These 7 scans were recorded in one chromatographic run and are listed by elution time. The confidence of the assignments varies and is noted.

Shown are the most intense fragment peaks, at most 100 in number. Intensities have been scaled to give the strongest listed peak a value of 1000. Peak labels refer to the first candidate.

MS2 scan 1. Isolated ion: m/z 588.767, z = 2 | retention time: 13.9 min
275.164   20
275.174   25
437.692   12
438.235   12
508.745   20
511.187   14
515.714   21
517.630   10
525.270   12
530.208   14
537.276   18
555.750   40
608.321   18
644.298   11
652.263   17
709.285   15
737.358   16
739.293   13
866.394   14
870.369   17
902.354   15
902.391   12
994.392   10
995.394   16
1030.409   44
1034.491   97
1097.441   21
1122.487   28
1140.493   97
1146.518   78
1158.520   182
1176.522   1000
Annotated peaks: y3 +GAK 275.17; y4 +Y 438.24; y5 +S 525.27; b5 652.26; b6 +S 739.29; b7 +Y 902.35; b9 +GA 1030.41; b9 2+ 515.71; precursor 1176.52
Proposed sequence: DRNELSYGAK with an aluminium ion in place of three protons (+23.958 Da) (unlocalised) 0.40
Precursor neutral mass: 1175.519 Da

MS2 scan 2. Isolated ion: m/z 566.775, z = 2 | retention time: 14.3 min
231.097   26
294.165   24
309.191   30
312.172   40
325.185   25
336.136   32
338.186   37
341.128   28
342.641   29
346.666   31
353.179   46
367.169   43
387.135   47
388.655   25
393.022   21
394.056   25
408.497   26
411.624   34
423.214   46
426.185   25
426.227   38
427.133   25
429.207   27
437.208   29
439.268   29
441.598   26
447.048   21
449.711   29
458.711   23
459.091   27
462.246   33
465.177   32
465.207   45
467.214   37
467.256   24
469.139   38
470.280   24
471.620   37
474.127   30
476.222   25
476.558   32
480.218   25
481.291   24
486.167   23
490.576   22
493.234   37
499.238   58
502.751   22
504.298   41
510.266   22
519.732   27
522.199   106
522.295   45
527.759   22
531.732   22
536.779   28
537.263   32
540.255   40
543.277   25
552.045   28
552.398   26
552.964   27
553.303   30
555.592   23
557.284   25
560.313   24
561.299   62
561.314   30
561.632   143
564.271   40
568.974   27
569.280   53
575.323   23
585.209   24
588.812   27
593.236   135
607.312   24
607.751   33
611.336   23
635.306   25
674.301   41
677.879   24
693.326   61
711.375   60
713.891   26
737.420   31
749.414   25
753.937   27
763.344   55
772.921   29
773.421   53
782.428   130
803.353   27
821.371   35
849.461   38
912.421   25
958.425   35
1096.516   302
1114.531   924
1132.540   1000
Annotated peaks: y2 +HR 312.17; y3 +E[Cation:Al] 465.18; y4 +G 522.20; y5 +A 593.24; y7 +AV 763.34; y10 2+ +AGL 502.75; b9 821.37; b10 +H 958.43; y2-H2O 294.17; y6-H2O 674.30; y9-NH3 2+ 458.71; b4-NH3 353.18; b6-H2O 522.30; b9-H2O 803.35; precursor 1132.54
Proposed sequence: QAGLAVAGEHR + an aluminium ion in place of three protons (+23.958 Da) (site open) 0.40
Precursor neutral mass: 1131.535 Da

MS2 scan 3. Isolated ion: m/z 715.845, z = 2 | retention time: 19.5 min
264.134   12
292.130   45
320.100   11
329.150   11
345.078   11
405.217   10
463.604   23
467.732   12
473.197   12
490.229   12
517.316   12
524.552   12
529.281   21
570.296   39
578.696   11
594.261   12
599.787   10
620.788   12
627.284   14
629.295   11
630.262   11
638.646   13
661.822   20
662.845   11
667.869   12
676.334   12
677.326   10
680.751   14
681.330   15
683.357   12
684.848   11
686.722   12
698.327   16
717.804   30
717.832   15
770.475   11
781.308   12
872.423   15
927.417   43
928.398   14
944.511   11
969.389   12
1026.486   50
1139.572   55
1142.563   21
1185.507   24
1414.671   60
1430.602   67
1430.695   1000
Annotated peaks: y8 927.42; y9 +V 1026.49; y10 +I 1139.57; y10 2+ 570.30; b2 +YQ 292.13; b3 +I 405.22; b6 +VGD 676.33; b10 1185.51; a2 264.13; precursor 1430.70
Proposed sequence: YQIVGDH[Carbamidomethyl]EADVK 0.35
Precursor neutral mass: 1429.675 Da

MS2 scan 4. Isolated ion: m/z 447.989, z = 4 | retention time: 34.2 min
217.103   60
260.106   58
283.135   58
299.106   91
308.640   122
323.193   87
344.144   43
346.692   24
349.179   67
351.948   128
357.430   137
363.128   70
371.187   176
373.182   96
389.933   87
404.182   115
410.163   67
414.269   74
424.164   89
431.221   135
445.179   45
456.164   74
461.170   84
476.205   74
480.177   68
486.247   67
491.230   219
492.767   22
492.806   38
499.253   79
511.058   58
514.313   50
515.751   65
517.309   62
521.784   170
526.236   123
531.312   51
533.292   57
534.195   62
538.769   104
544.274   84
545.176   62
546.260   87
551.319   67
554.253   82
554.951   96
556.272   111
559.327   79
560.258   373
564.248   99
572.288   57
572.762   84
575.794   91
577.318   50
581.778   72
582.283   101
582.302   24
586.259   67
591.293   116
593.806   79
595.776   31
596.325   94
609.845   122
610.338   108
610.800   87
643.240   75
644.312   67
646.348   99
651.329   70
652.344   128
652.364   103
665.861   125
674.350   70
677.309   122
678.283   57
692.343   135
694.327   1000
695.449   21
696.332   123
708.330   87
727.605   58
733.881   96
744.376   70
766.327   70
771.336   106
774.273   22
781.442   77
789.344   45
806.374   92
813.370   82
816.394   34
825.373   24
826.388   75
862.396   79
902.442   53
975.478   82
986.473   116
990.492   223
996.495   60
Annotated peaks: none
Proposed sequence: unassigned
Precursor neutral mass: 1787.927 Da

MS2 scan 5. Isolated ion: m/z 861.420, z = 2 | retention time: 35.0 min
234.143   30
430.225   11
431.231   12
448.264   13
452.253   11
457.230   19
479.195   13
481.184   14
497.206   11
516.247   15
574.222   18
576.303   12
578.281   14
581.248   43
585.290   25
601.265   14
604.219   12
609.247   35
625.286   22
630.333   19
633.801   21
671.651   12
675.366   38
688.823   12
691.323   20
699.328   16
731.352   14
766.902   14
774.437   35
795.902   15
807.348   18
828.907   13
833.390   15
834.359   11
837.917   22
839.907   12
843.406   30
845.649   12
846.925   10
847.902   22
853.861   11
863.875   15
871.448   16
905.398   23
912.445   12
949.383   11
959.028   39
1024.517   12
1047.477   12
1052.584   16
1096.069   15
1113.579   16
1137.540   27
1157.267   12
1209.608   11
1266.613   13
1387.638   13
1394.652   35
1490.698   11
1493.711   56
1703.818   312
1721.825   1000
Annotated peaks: y2 +SK 234.14; y5 +ENV 576.30; y6 +V 675.37; y7 +V 774.44; y10 +PQN 1113.58; y13 +E[Cation:Al]GA 1394.65; y14 +V 1493.71; b4 481.18; b6 +GA 609.25; b8 +PQ 834.36; b10 +NV 1047.48; y4-NH3 430.23; y8-NH3 871.45; y13-H2O 2+ 688.82; a6 581.25; precursor 1721.83
Proposed sequence: DLVEGAPQNVVENVSK + an aluminium ion in place of three protons (+23.958 Da) (site open) 0.40
Precursor neutral mass: 1720.825 Da

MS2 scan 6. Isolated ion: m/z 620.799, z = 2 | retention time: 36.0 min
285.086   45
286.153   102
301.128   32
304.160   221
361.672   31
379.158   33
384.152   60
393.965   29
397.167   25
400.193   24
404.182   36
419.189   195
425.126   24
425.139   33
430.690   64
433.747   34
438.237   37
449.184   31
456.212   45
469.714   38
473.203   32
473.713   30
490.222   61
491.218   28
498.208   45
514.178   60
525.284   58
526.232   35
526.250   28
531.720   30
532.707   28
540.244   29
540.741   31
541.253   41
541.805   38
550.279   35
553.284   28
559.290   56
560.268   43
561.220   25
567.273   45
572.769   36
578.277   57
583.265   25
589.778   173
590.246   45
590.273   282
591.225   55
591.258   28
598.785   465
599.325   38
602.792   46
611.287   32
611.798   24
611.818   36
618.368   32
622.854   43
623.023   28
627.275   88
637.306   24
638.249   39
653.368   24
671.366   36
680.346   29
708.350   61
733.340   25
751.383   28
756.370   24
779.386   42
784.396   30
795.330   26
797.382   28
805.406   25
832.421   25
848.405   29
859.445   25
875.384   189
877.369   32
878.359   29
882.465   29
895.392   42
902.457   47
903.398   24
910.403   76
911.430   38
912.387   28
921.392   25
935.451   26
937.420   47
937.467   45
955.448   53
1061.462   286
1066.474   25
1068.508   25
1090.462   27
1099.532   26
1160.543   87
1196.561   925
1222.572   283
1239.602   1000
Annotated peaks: none
Proposed sequence: unknown
Precursor neutral mass: 1239.583 Da

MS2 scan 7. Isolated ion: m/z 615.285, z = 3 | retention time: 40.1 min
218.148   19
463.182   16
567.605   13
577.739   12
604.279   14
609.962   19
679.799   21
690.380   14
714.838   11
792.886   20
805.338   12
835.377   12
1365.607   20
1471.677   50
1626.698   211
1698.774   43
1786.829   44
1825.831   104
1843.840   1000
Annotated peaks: y2 +AK 218.15; y6 690.38; y12 2+ 679.80; y13 +L 1471.68; y14 2+ +L 792.89; y16 +SD 1786.83; b15 1626.70; precursor 1843.84
Proposed sequence: GSDLLSEQGQTPLFDAK + a calcium ion in place of two protons (+37.947 Da) (site open) 0.40
Precursor neutral mass: 1842.833 Da

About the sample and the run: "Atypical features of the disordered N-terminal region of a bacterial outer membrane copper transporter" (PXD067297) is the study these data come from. The sample originates from Caulobacter vibrioides NA1000. The sample: strain: NA1000; medium: PYE. Enzyme used for proteolysis: trypsin. The spectra were recorded on timsTOF Pro.